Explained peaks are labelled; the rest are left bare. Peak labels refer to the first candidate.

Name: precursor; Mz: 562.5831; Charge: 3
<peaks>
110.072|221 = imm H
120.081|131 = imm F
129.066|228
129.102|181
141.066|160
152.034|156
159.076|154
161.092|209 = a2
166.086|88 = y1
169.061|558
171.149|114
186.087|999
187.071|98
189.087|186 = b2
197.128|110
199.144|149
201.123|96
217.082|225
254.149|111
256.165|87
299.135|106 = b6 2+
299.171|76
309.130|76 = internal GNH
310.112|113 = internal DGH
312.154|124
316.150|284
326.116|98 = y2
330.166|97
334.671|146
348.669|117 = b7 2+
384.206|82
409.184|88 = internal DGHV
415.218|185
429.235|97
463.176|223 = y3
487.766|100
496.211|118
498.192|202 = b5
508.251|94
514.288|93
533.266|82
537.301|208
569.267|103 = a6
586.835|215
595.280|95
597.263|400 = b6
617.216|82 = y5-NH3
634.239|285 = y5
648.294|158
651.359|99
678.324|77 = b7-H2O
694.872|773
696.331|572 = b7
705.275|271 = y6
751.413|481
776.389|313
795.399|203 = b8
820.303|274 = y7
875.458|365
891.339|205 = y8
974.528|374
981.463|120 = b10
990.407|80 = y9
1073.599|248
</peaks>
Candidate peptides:
1. TSDGHVVVADAGNHC(cam)F, probability 99%
Chemical formula: C70H104N22O25S
Theoretical neutral mass: 1684.7264 Da
Explained intensity: 35%
Backbone bonds with an ion: 11 of 15
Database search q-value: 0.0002
From protein: Tripartite motif-containing protein 3 (TRIM3, O75382)

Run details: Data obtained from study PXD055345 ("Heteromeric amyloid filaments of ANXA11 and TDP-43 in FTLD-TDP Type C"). The sample is from Homo sapiens. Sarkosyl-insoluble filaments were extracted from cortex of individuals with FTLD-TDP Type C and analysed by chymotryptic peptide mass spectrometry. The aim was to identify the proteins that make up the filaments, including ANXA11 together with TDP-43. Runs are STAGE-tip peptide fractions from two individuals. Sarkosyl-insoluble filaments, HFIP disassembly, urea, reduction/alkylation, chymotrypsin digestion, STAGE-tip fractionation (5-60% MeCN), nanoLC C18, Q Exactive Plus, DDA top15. Proteolytic enzyme: chymotrypsin. Acquired on Q Exactive Plus with HCD.